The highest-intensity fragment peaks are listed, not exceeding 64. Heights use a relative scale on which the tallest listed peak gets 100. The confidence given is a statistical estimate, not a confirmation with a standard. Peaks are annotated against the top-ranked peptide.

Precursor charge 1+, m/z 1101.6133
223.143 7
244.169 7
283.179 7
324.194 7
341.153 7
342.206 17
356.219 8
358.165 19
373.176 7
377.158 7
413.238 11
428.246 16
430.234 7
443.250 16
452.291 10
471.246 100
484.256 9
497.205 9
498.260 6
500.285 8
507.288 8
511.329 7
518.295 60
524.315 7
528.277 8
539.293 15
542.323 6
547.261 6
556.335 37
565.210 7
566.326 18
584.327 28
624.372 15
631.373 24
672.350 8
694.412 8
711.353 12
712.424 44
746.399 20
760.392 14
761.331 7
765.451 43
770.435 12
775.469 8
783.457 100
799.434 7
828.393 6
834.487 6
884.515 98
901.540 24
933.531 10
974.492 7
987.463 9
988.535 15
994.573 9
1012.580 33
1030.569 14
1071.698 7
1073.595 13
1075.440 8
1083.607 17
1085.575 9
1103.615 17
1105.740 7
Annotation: {"518.295": "y5", "631.373": "y6", "746.399": "y7", "988.535": "y9", "356.219": "b3", "471.246": "b4", "584.327": "b5", "712.424": "b6", "783.457": "b7", "884.515": "b8", "1012.580": "b9", "500.285": "y5-H2O", "566.326": "b5-H2O", "694.412": "b6-H2O", "765.451": "b7-H2O", "994.573": "b9-H2O", "443.250": "a4", "556.335": "a5", "1083.607": "precursor-H2O", "342.206": "internal LDL", "358.165": "internal ELD", "428.246": "internal DLKA"}
Best candidate: IELDLKATQA (99%)
Modified residues: none | Chemical formula: C48H84N12O17 | Calculated monoisotopic mass: 1100.6077 Da | Mass error: -1.6 ppm | Share of listed intensity explained: 66% | Protein match: Eukaryotic initiation factor 4A-I (EIF4A1, P60842) | Residues: 94-103 | Species: Homo sapiens | Neutral mass: 1100.606 Da | Residues whose order the peaks leave open: E2-L3

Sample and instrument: Species: Homo sapiens. Sample conditions: material: pancreatic islets; clinical group: non-diabetic donor; treatment: none (untreated); extract: HLA class I-bound peptides (W6/32 immunoprecipitation). Protease treatment was omitted before the peptides were measured. The spectra were recorded on timsTOF SCP.